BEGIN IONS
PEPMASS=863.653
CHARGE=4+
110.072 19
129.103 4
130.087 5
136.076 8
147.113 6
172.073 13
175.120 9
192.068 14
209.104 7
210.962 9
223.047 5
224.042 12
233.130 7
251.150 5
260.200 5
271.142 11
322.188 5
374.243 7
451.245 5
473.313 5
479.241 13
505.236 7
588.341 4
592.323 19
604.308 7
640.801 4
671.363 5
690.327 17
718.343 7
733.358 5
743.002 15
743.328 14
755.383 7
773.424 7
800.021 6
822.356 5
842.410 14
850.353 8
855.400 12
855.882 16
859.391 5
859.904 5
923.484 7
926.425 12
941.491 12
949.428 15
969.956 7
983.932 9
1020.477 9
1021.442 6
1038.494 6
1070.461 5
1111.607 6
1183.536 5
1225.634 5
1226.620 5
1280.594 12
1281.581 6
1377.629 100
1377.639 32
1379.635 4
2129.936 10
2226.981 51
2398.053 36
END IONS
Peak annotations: 175.12 [y1]; 505.24 [y4]; 604.31 [y5]; 733.36 [y6]; 949.43 [y8]; 1020.48 [y9]; 1183.54 [y10]; 1280.59 [y11]; 640.80 [y11(2+)]; 1377.63 [y12]; 822.36 [y14(2+)]; 926.43 [y16(2+)]; 983.93 [y17(2+)]; 2129.94 [y18]; 2226.98 [y19]; 743.00 [y19(3+)]; 2398.05 [y21]; 800.02 [y21(3+)]; 172.07 [b2]; 271.14 [b3]; 479.24 [b5]; 592.32 [b6]; 755.38 [b7]; 842.41 [b8]; 941.49 [b9]; 1111.61 [b11]; 1225.63 [b12]; 923.48 [b9-H2O]; 451.25 [a5]; 859.39 [precursor-NH3(4+)]; 209.10 [int. AH]; 251.15 [int. HL]; 322.19 [int. AHL]; 110.07 [immonium H]; 136.08 [immonium Y]
Top hit: GNVAHLYSVIGNPYDHAEHPPYASEEVSNER (confidence 99%)
Molecular formula: C151H219N43O51; Calculated mass: 3450.5865 Da; Bond coverage: 23 of 30; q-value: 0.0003; From protein: Quercetin 2,3-dioxygenase (qdoI, P42106); Neutral mass: 3450.583 Da

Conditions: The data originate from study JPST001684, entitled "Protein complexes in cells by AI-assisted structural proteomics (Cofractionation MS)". Taxonomy: Bacillus subtilis subsp. subtilis str. 168. The sample: strain: 168. Proteolytic enzyme: trypsin. Recorded on Q Exactive.